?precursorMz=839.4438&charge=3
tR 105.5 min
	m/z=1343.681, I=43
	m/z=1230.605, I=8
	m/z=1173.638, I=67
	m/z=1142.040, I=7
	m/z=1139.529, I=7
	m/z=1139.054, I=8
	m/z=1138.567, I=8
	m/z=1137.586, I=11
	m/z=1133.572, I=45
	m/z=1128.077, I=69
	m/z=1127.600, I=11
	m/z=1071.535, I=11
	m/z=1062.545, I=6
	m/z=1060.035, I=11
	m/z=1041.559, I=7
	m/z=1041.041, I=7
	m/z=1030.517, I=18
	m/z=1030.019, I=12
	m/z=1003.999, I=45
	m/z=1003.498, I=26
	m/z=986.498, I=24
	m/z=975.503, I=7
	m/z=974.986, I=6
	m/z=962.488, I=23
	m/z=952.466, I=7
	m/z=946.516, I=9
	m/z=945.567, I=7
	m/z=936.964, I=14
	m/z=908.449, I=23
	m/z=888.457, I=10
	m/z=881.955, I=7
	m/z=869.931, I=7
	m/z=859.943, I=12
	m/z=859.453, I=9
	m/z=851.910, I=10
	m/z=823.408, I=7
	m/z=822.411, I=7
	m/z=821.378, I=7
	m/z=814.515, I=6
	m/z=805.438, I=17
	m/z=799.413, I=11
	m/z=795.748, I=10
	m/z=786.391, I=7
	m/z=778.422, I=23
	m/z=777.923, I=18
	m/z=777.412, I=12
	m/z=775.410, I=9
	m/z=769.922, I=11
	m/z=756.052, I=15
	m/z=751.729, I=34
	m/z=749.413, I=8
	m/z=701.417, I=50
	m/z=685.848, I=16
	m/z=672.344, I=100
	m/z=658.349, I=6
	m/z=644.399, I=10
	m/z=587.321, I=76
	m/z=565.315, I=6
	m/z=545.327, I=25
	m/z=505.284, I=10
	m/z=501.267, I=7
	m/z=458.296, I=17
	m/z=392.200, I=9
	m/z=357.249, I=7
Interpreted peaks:
357.249 y3
458.296 y4
545.327 y5
644.399 y6
701.417 y7
1173.638 y11
587.321 y11^2
749.413 y14^2
777.923 y15^2
859.453 y16^2
799.413 b8
962.488 b9
1230.605 b12
1343.681 b13
778.422 y15^2+i
Best candidate: VGILDSDVYGPNIPMMLGVSTLPK, good, 90%
Mods: none
Calculated mass: 2515.3066 Da
Backbone bonds with an ion: 10 of 23
Order not shown by the fragments: V1-V8, P11-N12, P14-L17, L22-K24

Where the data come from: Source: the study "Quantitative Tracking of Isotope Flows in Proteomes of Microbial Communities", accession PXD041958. The study develops a proteomic stable isotope probing method that identifies and quantifies 15N incorporation into thousands of proteins from microbial community samples. It was validated with acid mine drainage biofilm standards of known 15N enrichment and then used to follow 15N flow from established into regrowing biofilms over time. These runs are repeat injections of one dynamic SIP sample at the first time point. Sample details: organism: acid mine drainage microbial community; material: biofilm; time: time point 0; setting: laboratory bioreactor, 40 °C, aerobic. The digest was prepared with trypsin. Acquisition: CID on LTQ Orbitrap Velos.